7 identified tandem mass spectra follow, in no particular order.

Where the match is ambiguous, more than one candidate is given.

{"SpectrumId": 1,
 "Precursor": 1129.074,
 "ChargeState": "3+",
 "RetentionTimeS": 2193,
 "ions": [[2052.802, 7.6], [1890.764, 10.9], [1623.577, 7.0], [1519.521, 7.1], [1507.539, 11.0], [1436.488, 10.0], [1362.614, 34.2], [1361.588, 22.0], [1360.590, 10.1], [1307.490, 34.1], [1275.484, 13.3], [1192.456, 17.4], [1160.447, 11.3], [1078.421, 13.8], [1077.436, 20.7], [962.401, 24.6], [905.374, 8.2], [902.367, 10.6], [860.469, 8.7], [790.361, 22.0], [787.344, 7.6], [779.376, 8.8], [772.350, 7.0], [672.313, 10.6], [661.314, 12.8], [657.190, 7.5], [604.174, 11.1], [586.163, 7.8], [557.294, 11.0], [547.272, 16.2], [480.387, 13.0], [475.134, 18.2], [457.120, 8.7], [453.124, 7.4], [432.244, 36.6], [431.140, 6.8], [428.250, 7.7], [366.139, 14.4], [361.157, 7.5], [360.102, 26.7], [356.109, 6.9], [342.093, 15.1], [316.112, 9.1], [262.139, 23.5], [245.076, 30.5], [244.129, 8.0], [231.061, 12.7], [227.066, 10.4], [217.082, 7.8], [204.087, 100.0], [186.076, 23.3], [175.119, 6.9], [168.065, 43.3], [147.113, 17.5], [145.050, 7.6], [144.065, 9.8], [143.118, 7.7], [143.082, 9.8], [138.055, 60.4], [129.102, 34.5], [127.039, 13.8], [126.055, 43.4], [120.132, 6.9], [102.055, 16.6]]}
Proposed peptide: VAKEEDDDEEDEDDEDAEDDDGDENDGLDK (0.99)
Protein: Protein DEK (Dek, Q8T0D3)
Protein's organism: Drosophila melanogaster
Interpreted peaks: 102.055 = imm E; 129.102 = y1-H2O; 143.118 = a2; 147.113 = y1; 244.129 = y2-H2O; 262.139 = y2; 316.112 = int(EDA); 342.093 = int(EDD-H2O); 360.102 = int(EDD); 428.250 = b4; 431.140 = int(DEDA); 432.244 = y4; 547.272 = y5; 557.294 = b5; 661.314 = y6; 672.313 = b6; 772.350 = y7-H2O; 787.344 = b7; 790.361 = y7; 902.367 = b8; 905.374 = y8; 962.401 = y9; 1077.436 = y10; 1160.447 = b10; 1192.456 = y11; 1275.484 = b11; 1307.490 = y12; 1507.539 = y14

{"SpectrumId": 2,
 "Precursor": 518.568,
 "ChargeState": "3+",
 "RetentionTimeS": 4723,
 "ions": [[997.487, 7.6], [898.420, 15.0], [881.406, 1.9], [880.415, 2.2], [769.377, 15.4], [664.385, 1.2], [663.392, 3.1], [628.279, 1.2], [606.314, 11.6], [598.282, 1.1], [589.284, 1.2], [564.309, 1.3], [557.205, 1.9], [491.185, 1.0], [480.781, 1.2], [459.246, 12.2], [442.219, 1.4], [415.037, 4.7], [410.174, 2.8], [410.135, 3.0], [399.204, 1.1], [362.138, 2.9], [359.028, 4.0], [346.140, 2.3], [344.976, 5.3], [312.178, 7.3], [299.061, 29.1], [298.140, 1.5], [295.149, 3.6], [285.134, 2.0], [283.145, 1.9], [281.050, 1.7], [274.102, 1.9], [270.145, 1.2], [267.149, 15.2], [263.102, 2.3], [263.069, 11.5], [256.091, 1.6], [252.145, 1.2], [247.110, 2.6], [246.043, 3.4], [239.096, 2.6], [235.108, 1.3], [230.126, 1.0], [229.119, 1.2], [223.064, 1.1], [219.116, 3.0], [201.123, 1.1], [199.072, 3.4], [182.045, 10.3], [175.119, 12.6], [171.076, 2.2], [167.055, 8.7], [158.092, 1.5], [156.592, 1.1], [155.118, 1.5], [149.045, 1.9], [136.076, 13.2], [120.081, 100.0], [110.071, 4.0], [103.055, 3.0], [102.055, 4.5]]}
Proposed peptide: FFDM(ox)VEYFFHR (0.99)
Protein: Glutamate dehydrogenase, mitochondrial (Gdh, P54385)
Protein's organism: Drosophila melanogaster
Interpreted peaks: 102.055 = imm E; 110.071 = imm H; 120.081 = imm F; 136.076 = imm Y; 156.592 = y2++; 158.092 = y1-NH3; 175.119 = y1; 201.123 = int(VE-CO); 219.116 = int(M(ox)V-CO); 229.119 = int(VE); 230.126 = y3++; 235.108 = int(FD-CO); 247.110 = int(M(ox)V); 263.069 = int(DM(ox)); 263.102 = int(FD); 267.149 = a2; 285.134 = int(FH); 312.178 = y2; 362.138 = int(DM(ox)V); 410.135 = int(FDM(ox)); 410.174 = b3; 442.219 = y3-NH3; 459.246 = y3; 557.205 = b4; 589.284 = y4-NH3; 606.314 = y4; 769.377 = y5; 880.415 = y6-H2O; 898.420 = y6; 997.487 = y7

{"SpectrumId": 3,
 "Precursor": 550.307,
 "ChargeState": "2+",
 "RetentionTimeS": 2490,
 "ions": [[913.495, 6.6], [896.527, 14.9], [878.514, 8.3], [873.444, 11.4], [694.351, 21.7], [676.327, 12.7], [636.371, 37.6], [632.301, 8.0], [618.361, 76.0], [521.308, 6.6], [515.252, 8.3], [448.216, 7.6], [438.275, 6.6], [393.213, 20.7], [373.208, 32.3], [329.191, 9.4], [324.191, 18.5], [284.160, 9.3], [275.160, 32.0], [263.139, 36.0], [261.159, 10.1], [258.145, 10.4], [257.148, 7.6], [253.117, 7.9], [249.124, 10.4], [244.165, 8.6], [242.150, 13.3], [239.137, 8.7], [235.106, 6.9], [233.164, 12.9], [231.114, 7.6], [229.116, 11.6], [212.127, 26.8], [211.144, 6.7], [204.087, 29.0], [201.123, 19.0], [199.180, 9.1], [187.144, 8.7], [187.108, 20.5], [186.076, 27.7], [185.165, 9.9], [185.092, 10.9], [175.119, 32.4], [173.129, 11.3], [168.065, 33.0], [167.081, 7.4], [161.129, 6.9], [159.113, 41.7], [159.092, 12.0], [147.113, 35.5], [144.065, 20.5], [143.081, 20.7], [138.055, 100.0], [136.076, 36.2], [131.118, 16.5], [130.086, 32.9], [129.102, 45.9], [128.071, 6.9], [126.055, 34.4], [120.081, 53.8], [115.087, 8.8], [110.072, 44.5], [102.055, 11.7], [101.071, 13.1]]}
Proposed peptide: SVAAEGLVPEK (0.90)
Interpreted peaks: 102.055 = imm E; 129.102 = y1-H2O; 130.086 = y1-NH3; 147.113 = y1; 159.113 = a2; 187.108 = b2; 258.145 = b3; 373.208 = y3; 913.495 = y9

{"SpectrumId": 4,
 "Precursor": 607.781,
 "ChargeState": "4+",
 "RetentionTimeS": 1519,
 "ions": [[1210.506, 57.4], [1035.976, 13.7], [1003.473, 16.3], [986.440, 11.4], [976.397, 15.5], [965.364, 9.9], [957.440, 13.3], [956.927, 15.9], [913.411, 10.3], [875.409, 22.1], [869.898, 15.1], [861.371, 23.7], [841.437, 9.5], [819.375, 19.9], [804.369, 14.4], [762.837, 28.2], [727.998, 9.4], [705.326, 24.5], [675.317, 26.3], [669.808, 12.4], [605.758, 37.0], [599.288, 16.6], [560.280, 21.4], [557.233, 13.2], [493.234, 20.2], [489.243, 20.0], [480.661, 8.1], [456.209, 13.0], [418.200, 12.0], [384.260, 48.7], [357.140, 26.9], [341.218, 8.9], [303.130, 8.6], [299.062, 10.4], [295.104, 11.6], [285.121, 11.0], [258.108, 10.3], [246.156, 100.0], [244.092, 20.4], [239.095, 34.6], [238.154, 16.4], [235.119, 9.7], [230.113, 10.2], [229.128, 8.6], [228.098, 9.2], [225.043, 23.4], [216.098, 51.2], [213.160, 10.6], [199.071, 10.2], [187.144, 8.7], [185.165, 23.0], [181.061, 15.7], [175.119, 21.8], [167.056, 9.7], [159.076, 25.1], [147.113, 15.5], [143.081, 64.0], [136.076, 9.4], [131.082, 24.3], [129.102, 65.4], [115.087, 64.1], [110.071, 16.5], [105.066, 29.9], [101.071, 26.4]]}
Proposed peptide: AASQSASSTIDAKPHDGEDAAGDAR (0.99)
Interpreted peaks: 101.071 = imm Q; 110.071 = imm H; 115.087 = a2; 131.082 = int(AS-CO); 143.081 = b2; 159.076 = int(AS); 175.119 = y1; 216.098 = int(SQ); 229.128 = y2-NH3; 230.113 = b3; 235.119 = int(PH); 244.092 = int(AGD); 246.156 = y2; 258.108 = int(DAA); 285.121 = int(SQS-H2O); 303.130 = int(SQS); 418.200 = y4; 489.243 = y5; 557.233 = y11++; 560.280 = y6; 605.758 = y12++; 669.808 = y13++; 705.326 = y14++; 762.837 = y15++; 804.369 = b17-NH3++; 819.375 = y16++; 861.371 = y9; 869.898 = y17++; 913.411 = y18++; 956.927 = y19++; 976.397 = y10; 1035.976 = y21++; 1210.506 = y12

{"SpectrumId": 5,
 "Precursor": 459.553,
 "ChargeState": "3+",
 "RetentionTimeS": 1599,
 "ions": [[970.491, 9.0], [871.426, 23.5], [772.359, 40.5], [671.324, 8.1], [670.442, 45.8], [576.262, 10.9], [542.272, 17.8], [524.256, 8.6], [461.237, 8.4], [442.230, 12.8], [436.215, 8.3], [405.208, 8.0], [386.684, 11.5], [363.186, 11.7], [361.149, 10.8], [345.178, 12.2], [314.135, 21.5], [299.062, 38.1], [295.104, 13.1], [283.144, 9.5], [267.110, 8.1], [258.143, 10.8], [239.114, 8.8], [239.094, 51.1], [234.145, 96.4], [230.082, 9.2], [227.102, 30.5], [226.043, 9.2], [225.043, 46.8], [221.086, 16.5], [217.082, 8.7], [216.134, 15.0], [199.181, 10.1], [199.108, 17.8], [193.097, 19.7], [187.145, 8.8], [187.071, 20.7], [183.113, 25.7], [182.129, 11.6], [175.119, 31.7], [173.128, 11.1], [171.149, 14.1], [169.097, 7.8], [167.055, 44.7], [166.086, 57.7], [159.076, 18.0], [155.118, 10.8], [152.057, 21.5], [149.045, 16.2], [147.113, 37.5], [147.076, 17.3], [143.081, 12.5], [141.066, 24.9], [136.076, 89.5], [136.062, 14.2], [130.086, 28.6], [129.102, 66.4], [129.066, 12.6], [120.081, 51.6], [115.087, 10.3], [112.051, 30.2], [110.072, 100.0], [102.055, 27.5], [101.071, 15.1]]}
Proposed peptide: ADGYVVTEHTER (0.99)
Protein: Probable glutamine--tRNA ligase (GlnRS, Q9Y105)
Protein's organism: Drosophila melanogaster
Interpreted peaks: 102.055 = imm E; 110.072 = imm H; 136.076 = imm Y; 159.076 = a2; 175.119 = y1; 187.071 = b2; 386.684 = y6++; 405.208 = y3; 436.215 = y7++; 524.256 = y4-H2O; 542.272 = y4; 671.324 = y5; 772.359 = y6; 871.426 = y7; 970.491 = y8

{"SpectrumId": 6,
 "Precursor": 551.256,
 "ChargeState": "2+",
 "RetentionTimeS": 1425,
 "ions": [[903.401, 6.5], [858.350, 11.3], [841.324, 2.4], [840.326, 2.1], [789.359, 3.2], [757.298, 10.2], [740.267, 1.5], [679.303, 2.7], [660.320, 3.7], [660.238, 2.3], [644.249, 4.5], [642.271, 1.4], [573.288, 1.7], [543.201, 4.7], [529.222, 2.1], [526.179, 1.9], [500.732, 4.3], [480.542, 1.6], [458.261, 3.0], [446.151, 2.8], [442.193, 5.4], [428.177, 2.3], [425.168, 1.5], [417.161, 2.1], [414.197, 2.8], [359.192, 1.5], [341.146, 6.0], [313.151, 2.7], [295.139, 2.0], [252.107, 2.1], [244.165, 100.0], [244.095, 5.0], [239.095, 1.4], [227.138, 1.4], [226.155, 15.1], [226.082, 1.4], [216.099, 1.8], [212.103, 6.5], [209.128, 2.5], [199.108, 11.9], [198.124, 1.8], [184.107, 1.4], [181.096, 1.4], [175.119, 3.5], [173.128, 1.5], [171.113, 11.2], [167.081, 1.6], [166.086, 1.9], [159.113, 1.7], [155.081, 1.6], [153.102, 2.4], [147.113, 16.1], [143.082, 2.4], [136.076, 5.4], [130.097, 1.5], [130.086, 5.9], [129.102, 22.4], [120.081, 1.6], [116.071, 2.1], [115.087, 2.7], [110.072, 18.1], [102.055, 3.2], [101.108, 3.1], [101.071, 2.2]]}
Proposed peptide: TPNESDVDPK (0.99)
Protein: GH15549p (CG1809, Q9I7R7)
Protein's organism: Drosophila melanogaster
Interpreted peaks: 101.108 = imm K; 102.055 = imm E; 129.102 = y1-H2O; 130.086 = y1-NH3; 147.113 = y1; 171.113 = a2; 181.096 = b2-H2O; 184.107 = int(PN-CO); 199.108 = b2; 212.103 = int(PN); 216.099 = int(NE-CO); 226.082 = int(NE-H2O); 226.155 = y2-H2O; 227.138 = y2-NH3; 244.095 = int(NE); 244.165 = y2; 295.139 = b3-H2O; 313.151 = b3; 341.146 = int(PNE); 359.192 = y3; 414.197 = a4; 417.161 = int(SDVD); 425.168 = b4-NH3; 428.177 = int(PNES); 442.193 = b4; 446.151 = int(NESD); 458.261 = y4; 500.732 = y9++; 529.222 = b5; 543.201 = int(PNESD); 573.288 = y5; 642.271 = int(PNESDV); 644.249 = b6; 660.320 = y6; 789.359 = y7; 841.324 = b8-NH3; 858.350 = b8; 903.401 = y8

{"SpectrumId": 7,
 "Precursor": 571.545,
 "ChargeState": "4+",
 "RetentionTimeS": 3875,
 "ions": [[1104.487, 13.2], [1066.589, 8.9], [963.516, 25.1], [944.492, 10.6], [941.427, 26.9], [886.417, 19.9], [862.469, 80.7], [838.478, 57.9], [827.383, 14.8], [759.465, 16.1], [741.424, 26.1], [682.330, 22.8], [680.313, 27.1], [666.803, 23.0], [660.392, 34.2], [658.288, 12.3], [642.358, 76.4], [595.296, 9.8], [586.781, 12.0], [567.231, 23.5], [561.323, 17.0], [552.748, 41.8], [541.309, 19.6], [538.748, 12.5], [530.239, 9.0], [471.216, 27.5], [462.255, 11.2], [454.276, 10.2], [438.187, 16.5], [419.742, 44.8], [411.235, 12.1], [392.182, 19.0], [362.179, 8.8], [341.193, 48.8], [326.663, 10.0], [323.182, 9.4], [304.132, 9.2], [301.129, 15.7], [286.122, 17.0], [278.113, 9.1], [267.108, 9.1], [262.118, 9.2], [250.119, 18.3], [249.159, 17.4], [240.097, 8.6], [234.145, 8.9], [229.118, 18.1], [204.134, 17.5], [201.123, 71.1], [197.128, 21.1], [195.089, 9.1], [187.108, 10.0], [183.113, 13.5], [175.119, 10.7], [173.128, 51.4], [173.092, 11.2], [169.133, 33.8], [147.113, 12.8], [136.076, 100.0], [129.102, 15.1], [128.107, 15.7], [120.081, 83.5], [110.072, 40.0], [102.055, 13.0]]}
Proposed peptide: YHHELFNYIDLPVTSIHGK (0.99)
Protein: Probable ATP-dependent RNA helicase pitchoune (pit, Q9VD51)
Protein's organism: Drosophila melanogaster
Interpreted peaks: 102.055 = imm E; 110.072 = imm H; 120.081 = imm F; 129.102 = y1-H2O; 136.076 = imm Y; 147.113 = y1; 169.133 = int(PV-CO); 173.128 = int(VT-CO); 183.113 = int(VT-H2O); 187.108 = y2-NH3; 195.089 = int(HG); 197.128 = int(PV); 201.123 = int(VT); 204.134 = y2; 229.118 = int(ID); 250.119 = int(NY-CO); 262.118 = int(FN); 267.108 = int(HE); 278.113 = int(NY); 301.129 = b2; 323.182 = y3-H2O; 341.193 = y3; 392.182 = int(YID); 419.742 = y8++; 438.187 = b3; 454.276 = y4; 471.216 = b7++; 541.309 = y5; 552.748 = b8++; 567.231 = b4; 642.358 = y6; 658.288 = b10-NH3++; 666.803 = b10++; 680.313 = b5; 741.424 = y7; 827.383 = b6; 838.478 = y8; 941.427 = b7; 1066.589 = y10; 1104.487 = b8

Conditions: The specimen is from Drosophila melanogaster. Protein digestion was performed with trypsin. Instrument: Q Exactive, HCD.